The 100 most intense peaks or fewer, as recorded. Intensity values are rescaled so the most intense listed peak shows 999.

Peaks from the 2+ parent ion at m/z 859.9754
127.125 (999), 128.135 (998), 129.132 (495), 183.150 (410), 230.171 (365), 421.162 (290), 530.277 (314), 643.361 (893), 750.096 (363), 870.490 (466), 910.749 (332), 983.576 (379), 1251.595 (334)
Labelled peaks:
530.28  b3
643.36  b4
870.49  b6
983.58  b7
230.17  tag ion
127.13  tag reporter
128.14  tag reporter
129.13  tag reporter
Putative peptide: [TMT6plex]-NADIINIVSGPITY, 0.90
Molecular formula: C75[13C]4H128N17[15N]O24
Theoretical neutral mass: 1717.9453 Da
Precursor mass error: -5.3 ppm
Share of listed intensity explained: 74%
Backbone bonds with an ion: 4 of 13
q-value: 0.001
Protein: Dimethylglycine dehydrogenase, mitochondrial (dmgdh, A0AC58IBU5)
Protein's organism: Danio rerio

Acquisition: Material from Danio rerio was analysed. Sample conditions: material: liver; time: 21 days exposure. enzyme=trypsin. Instrument of acquisition: Q Exactive.